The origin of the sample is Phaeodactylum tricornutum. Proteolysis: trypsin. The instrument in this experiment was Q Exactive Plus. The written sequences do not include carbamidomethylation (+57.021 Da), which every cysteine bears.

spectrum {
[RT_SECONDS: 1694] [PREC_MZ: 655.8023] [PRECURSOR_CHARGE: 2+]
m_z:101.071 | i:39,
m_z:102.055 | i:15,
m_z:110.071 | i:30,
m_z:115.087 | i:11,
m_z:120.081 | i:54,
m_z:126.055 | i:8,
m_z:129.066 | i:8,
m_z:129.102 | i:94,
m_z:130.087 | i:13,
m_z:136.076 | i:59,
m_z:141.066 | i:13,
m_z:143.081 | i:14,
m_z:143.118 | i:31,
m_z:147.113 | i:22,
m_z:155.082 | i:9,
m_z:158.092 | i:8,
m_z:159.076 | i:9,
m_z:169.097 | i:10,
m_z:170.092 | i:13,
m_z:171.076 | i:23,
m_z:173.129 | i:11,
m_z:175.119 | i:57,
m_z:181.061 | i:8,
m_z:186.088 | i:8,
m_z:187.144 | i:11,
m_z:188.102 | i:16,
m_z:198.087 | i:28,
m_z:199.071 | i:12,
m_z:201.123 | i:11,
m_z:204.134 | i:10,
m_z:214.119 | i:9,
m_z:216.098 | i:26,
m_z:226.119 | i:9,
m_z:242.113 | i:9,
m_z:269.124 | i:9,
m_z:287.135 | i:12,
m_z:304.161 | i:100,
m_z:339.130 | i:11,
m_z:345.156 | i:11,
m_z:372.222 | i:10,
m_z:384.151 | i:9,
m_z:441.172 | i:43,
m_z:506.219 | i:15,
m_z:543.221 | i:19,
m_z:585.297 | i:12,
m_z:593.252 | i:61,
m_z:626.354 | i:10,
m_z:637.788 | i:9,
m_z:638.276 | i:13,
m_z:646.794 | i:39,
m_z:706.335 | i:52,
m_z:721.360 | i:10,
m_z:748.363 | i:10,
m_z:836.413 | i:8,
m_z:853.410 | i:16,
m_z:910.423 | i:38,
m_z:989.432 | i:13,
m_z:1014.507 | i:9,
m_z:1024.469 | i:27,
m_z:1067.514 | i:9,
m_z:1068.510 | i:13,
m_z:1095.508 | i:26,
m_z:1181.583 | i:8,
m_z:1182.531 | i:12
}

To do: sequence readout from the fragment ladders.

Precursor m/z = 655.8023, charge = 2+, neutral mass = 1309.590 Da.

Start at 19.018 (water plus a proton) and follow the y series from the C-terminus:
y1 175.119: +156.101 = R
y2 304.161: +129.042 = E
y4 506.219: +202.058 = tentatively A + M, or D + S, order unknown
y5 593.252: +87.033 = S
y6 706.335: +113.083 = L/I
y7 853.410: +147.075 = F
y8 910.423: +57.013 = G
y9 1024.469: +114.046 = N
y10 1095.508: +71.039 = A
y11 1182.531: +87.023 = S
From the last y ion to the intact peptide (MH+): 128.07 = Q

b series from the N-terminal end, starting value H+ (1.007):
b2 216.098: +215.091 = tentatively N + T, or Q + S, order unknown
b3 287.135: +71.037 = A

Sequence with mass gaps: QSANGFLS<gap 202.058>ER. Each L may be isoleucine.

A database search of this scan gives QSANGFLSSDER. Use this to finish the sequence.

202.058: SD, 202.059 by calculation
Calculated mass 1309.590 Da; observed 1309.590 Da.

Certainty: 0.99
Ions assigned:
175.119,y1
304.161,y2
506.219,y4
593.252,y5
706.335,y6
853.410,y7
910.423,y8
1024.469,y9
1095.508,y10
1182.531,y11
216.098,b2
287.135,b3
158.092,y1-NH3
345.156,y6-NH3++
198.087,b2-H2O
199.071,b2-NH3
269.124,b3-H2O
384.151,b4-NH3
441.172,b5-NH3
989.432,b10-H2O
101.071,a1
188.102,a2
646.794,precursor-H2O++
141.066,internal SA-H2O
159.076,internal SA
173.129,internal LS-CO
186.088,internal AN
201.123,internal LS
102.055,E immonium
120.081,F immonium